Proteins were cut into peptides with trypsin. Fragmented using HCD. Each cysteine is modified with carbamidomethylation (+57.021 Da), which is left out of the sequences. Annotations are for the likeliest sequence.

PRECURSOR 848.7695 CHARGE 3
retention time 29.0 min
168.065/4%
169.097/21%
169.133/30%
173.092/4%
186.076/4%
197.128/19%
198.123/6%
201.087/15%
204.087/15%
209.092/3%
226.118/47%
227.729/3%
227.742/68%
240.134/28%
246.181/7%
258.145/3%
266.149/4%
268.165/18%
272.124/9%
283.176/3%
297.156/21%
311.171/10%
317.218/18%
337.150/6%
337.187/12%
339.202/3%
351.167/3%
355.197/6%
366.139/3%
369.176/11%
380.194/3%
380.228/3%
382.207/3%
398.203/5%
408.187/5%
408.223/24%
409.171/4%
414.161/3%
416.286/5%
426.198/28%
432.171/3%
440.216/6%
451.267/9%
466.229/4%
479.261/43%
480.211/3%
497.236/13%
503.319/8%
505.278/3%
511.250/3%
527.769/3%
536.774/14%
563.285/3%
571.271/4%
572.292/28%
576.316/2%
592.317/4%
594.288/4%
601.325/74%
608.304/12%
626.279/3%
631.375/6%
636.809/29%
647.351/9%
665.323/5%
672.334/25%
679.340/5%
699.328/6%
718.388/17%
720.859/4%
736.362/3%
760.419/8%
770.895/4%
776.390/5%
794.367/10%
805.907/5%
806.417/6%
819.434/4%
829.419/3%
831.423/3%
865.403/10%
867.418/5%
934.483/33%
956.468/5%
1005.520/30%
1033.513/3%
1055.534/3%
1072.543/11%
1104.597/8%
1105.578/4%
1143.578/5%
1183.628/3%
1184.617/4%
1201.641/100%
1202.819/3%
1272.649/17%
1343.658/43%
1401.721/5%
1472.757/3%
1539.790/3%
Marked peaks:
| m/z | ion |
|---|---|
| 246.181 | y2 |
| 317.218 | y3 |
| 416.286 | y4 |
| 503.319 | y5 |
| 631.375 | y6 |
| 760.419 | y7 |
| 934.483 | y9 |
| 1005.520 | y10 |
| 1104.597 | y11 |
| 1201.641 | y12 |
| 601.325 | y12^2 |
| 1401.721 | y14 |
| 1472.757 | y15 |
| 169.097 | b2 |
| 240.134 | b3 |
| 337.187 | b4 |
| 408.223 | b5 |
| 479.261 | b6 |
| 576.316 | b7 |
| 647.351 | b8 |
| 718.388 | b9 |
| 1072.543 | b12 |
| 1143.578 | b13 |
| 1343.658 | b15 |
| 1539.790 | b17 |
| 1183.628 | y12-H2O |
| 1184.617 | y12-NH3 |
| 592.317 | y12-H2O^2 |
| 829.419 | b10-H2O |
| 380.228 | a5 |
| 451.267 | a6 |
| 1272.649 | parent^2 |
| 169.133 | PV-CO internal |
| 173.092 | AE-CO internal |
| 197.128 | PV internal |
| 198.123 | PQ-CO internal |
| 201.087 | AE internal |
| 226.118 | PQ internal |
| 258.145 | VAS internal |
| 266.149 | PAP internal |
| 268.165 | APV internal |
| 272.124 | AAE internal |
| 297.156 | PQA internal |
| 311.171 | APAA internal |
| 339.202 | APVA internal |
| 355.197 | PVAS internal |
| 369.176 | PAAE internal |
| 426.198 | AEPQ internal |
| 432.171 | SSEQ internal |
| 466.229 | PAAEP internal |
| 497.236 | PQAEA internal |
| 505.278 | PAPAAP internal |
| 571.271 | PVASSE internal |
| 594.288 | PAAEPQ internal |
Best hit: APAPAAPAAEPQAEAPVASSEQSVAVK
Conf.: 95%
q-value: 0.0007
Order taken from the database: A1-P2, E10-Q12, E14-A15, V26-K27